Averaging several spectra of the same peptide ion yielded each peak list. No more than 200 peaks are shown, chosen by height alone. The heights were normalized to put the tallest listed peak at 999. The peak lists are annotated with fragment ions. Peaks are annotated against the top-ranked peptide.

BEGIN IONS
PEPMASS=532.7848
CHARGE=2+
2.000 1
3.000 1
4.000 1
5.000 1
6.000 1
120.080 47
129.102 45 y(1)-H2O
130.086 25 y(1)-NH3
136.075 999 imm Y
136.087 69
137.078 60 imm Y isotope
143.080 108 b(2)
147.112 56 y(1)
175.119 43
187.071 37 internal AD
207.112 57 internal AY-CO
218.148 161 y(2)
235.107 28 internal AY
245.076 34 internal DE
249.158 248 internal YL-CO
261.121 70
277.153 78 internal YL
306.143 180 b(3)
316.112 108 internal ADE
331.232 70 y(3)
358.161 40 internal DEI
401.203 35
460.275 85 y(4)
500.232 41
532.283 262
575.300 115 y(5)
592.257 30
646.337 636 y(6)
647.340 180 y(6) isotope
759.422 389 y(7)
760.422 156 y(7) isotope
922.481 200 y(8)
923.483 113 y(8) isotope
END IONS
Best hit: AAYLADEIAK, 0.99
PTMs: none
Molecular formula: C48H77N11O16
Monoisotopic mass: 1063.5550 Da
Share of listed intensity explained: 88%
Residues the ladder does not order: none

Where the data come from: Sample source (organism): Escherichia coli. Fragmentation = HCD.